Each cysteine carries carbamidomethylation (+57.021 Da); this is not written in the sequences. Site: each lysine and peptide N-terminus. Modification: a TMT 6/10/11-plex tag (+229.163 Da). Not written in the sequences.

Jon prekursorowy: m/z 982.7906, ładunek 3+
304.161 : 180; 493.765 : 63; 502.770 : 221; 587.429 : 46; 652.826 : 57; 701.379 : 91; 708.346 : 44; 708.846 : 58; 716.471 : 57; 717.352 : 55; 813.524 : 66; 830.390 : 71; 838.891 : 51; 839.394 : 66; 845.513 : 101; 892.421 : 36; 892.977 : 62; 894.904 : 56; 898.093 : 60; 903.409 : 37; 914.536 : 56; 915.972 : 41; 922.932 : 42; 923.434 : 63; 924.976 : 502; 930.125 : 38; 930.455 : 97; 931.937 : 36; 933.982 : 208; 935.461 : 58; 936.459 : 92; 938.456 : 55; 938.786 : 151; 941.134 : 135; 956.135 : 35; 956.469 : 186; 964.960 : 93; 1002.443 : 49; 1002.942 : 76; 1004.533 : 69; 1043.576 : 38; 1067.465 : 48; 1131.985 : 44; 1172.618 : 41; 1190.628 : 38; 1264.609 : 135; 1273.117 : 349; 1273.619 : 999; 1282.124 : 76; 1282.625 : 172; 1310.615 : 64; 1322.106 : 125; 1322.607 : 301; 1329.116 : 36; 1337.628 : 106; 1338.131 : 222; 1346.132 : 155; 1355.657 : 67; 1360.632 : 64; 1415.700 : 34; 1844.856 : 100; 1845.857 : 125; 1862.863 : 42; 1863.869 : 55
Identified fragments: y2 +ER (304.161), y6 (1004.533), y6++ (502.770), y9++ +NAD (652.826), y10++ +E (717.352), y12++ +NE (838.891), y13++ +E (903.409), b1 +K (587.429), b2 +E (716.471), b3 +E (845.513), b16++ (1322.106), y6-H2O++ (493.765), y13-NH3++ (894.904), y15-H3PO4++ (1002.443), b4-H3PO4 (914.536), b5-H3PO4 (1043.576), b6-H3PO4 (1172.618), b8-H3PO4 (1415.700), b12-H3PO4 (1844.856), b12-H3PO4++ (922.932), b16-H3PO4++ (1273.117), b17-H3PO4++ (1337.628), int DNNK (701.379), y12++ M+1 (839.394), b12-H3PO4++ M+1 (923.434), y15-H3PO4++ M+1 (1002.942), b16-H3PO4++ M+1 (1273.619), b16++ M+1 (1322.607), b17-H3PO4++ M+1 (1338.131), b12-H3PO4 M+1 (1845.857)
Best hit: KEES[Phospho]EENEENADNNKDER
Chance of being right: 99%
PTMs: phosphorylation on S4
Elemental formula: C107[13C]12H192N30[15N]3O51P
Matched intensity: 55%
Backbone bonds with an ion: 9 of 17
Source protein: Ubiquitin carboxyl-terminal hydrolase, putative (PF3D7_0726500, Q8IBJ1)
Taxon: Plasmodium falciparum
Measured neutral mass: 2945.350 Da
Order not shown by the fragments: S4-E5, N7-E8, N10-D12, N13-D16, E17-R18

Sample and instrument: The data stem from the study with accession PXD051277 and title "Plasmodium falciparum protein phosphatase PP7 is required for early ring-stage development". The sample under study is from Plasmodium falciparum 3D7. The sample: strain: 3D7 DiCre PP7-HA:loxP; material: schizonts (saponin-lysed parasite pellet); medium: RPMI 1640 with Albumax II in human erythrocytes; extract: SMOAC phosphopeptide enrichment, basic reversed-phase fractionation; tmt channels: vehicle (DMSO) vs rapamycin-induced PP7 disruption, 5 each; fraction: fraction 4. Enzyme: trypsin. Fragment spectra were generated by CID and measured on Orbitrap Eclipse.